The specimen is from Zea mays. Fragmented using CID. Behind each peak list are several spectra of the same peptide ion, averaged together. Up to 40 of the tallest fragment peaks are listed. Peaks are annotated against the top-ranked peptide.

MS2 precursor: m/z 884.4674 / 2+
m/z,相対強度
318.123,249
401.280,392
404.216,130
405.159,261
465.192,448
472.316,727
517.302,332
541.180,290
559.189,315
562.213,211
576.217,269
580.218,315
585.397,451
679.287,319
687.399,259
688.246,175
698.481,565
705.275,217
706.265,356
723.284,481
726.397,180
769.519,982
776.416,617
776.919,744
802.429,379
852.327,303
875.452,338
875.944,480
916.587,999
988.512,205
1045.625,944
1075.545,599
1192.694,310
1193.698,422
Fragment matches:
- 401.280: y3
- 472.316: y4
- 585.397: y5
- 698.481: y6
- 769.519: y7
- 916.587: y8
- 1045.625: y9
- 1192.694: y10
- 776.416: y14++
- 318.123: b3
- 405.159: b4
- 576.217: b6
- 723.284: b7
- 852.327: b8
- 559.189: b6-NH3
- 705.275: b7-H2O
- 706.265: b7-NH3
- 875.452: parent-H2O++
- 875.944: parent-NH3++
- 776.919: y14++ iso1
- 1193.698: y10 iso1
Putative IDs:
#1 SETSGNFEFALLAILR, high
Monoisotopic mass: 1766.9203 Da
Intensity explained: 73%